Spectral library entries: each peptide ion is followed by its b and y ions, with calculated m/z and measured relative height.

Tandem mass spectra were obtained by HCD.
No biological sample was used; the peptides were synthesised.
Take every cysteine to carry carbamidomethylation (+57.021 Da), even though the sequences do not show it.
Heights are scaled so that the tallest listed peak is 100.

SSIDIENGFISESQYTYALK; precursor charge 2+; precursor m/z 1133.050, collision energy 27
147.113 (8) (y(1))
175.071 (8) (b(2))
260.197 (12) (y(2))
288.155 (4) (b(3))
331.234 (17) (y(3))
403.182 (55) (b(4))
494.297 (20) (y(4))
516.266 (20) (b(5))
595.345 (16) (y(5))
645.309 (9) (b(6))
758.408 (16) (y(6))
816.373 (9) (b(8))
886.467 (6) (y(7))
931.962 (4) (y(16)++)
963.442 (9) (b(9))
973.499 (21) (y(8))
1076.526 (9) (b(10))
1102.542 (15) (y(9))
1189.573 (100) (y(10))
1302.658 (49) (y(11))
1449.726 (17) (y(12))
1506.747 (30) (y(13))
1620.790 (27) (y(14))
1749.833 (27) (y(15))
1862.917 (4) (y(16))
1977.944 (3) (y(17))

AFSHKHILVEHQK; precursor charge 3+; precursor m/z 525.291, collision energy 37
147.113 (27) (y(1))
219.113 (45) (b(2))
275.171 (38) (y(2))
320.674 (5) (y(5)++)
354.682 (7) (b(6)++)
411.224 (24) (b(7)++)
412.230 (67) (y(3))
443.204 (17) (b(4))
467.767 (6) (b(8)++)
502.288 (21) (y(8)++)
517.301 (7) (b(9)++)
541.273 (59) (y(4))
566.335 (19) (y(9)++)
571.299 (25) (b(5))
581.822 (6) (b(10)++)
634.865 (21) (y(10)++)
640.341 (92) (y(5))
650.352 (15) (b(11)++)
678.381 (40) (y(11)++)
708.358 (10) (b(6))
751.915 (11) (y(12)++)
753.425 (100) (y(6))
821.442 (18) (b(7))
866.509 (30) (y(7))
1003.568 (57) (y(8))
1131.663 (22) (y(9))
1162.637 (14) (b(10))

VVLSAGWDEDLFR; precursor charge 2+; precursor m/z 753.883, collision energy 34
175.119 (12) (y(1))
199.144 (100) (b(2))
312.228 (12) (b(3))
322.187 (7) (y(2))
399.260 (5) (b(4))
435.271 (26) (y(3))
490.727 (2) (y(7)++)
550.298 (10) (y(4))
554.757 (1) (y(9)++)
679.341 (23) (y(5))
794.368 (26) (y(6))
980.447 (19) (y(7))
1037.469 (61) (y(8))
1108.506 (33) (y(9))
1195.538 (57) (y(10))
1308.622 (37) (y(11))
1407.690 (2) (y(12))

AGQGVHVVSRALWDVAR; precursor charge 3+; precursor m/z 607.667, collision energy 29
129.066 (11) (b(2))
175.119 (17) (y(1))
257.124 (9) (b(3))
314.146 (11) (b(4))
345.224 (26) (y(3))
413.214 (4) (b(5))
460.251 (4) (y(4))
496.275 (6) (b(10)++)
531.794 (2) (b(11)++)
537.296 (11) (y(9)++)
550.273 (15) (b(6))
586.830 (32) (y(10)++)
588.336 (6) (b(12)++)
636.365 (38) (y(11)++)
646.331 (11) (y(5))
649.342 (6) (b(7))
704.894 (100) (y(12)++)
738.889 (15) (b(14)++)
754.428 (15) (y(13)++)
782.939 (72) (y(14)++)
788.423 (6) (b(15)++)
830.452 (6) (y(7))
846.968 (9) (y(15)++)
875.479 (6) (y(16)++)
991.543 (2) (b(10))